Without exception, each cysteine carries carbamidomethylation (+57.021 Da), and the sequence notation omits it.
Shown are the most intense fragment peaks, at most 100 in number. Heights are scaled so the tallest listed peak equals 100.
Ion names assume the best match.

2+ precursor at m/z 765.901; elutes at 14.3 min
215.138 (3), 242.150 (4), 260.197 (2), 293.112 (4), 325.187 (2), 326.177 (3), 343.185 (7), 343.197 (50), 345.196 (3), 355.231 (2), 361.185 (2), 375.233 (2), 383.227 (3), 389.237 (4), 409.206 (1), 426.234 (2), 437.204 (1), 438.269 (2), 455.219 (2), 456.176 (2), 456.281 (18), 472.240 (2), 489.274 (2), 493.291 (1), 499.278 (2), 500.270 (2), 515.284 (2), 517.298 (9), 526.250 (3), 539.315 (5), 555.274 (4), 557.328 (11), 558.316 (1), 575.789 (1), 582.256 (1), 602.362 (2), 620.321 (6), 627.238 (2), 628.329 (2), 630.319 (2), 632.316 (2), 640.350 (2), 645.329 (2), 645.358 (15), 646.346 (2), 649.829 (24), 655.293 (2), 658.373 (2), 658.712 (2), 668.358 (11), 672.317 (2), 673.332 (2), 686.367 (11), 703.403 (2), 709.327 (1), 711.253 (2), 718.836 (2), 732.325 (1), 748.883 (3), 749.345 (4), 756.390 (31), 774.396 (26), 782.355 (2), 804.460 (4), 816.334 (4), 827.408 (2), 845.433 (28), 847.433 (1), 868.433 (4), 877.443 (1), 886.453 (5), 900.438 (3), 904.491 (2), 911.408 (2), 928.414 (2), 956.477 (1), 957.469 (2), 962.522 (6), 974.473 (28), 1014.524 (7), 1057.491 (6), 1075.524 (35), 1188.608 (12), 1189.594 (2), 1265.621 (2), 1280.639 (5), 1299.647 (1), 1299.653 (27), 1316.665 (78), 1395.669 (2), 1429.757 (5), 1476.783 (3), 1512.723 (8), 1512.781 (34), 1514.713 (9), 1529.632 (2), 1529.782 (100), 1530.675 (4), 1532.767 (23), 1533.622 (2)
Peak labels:
| m/z | ion |
|---|---|
| 260.20 | y2+ +IK |
| 389.24 | y3+ +E |
| 517.30 | y4+ +Q |
| 645.36 | y5+ +Q |
| 774.40 | y6+ +E |
| 845.43 | y7+ +A |
| 974.47 | y8+ +E |
| 1075.52 | y9+ +T |
| 1188.61 | y10+ +L |
| 1316.67 | y11+ +Q |
| 1429.76 | y12+ +I |
| 215.14 | b2+ +TI |
| 343.20 | b3+ +Q |
| 456.28 | b4+ +L |
| 557.33 | b5+ +T |
| 686.37 | b6+ +E |
| 886.45 | b8+ +AE |
| 1014.52 | b9+ +Q |
| 499.28 | y4-H2O+ |
| 500.27 | y4-NH3+ |
| 628.33 | y5-NH3+ |
| 756.39 | y6-H2O+ |
| 956.48 | y8-H2O+ |
| 1299.65 | y11-NH3+ |
| 649.83 | y11-H2O++ |
| 325.19 | b3-H2O+ |
| 326.18 | b3-NH3+ |
| 438.27 | b4-H2O+ |
| 539.32 | b5-H2O+ |
| 668.36 | b6-H2O+ |
| 868.43 | b8-H2O+ |
| 658.37 | a6+ |
| 242.15 | internal-IQ |
| 355.23 | internal-IQL |
| 472.24 | internal-QLTE |
Hits:
1) TIQLTEAEQQEIK (firm)
PTMs: none; Elemental formula: C65H111N17O25; Calculated mass: 1529.7937 Da; Intensity explained: 56%; Source protein: Ankyrin (Amuc_0418, B2UNE4); Protein positions: 28-40; Taxon: Akkermansia muciniphila; Measured neutral mass: 1529.787 Da
Probable second peptide in the scan: YEYNGTTTLNISR [z=2] - b2+ 293.11, y3+ 375.23, b3+ 456.18, y4+ 489.27, y5+ 602.36, b5+ 627.24, y7+ 804.46, y9+ 962.52

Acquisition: The sample is from Akkermansia muciniphila ATCC BAA-835. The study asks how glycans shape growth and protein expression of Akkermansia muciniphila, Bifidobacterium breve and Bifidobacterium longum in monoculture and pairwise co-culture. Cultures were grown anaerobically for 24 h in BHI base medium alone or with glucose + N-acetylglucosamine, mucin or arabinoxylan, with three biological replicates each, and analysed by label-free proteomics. Digestion: trypsin. Instrument | timsTOF Pro.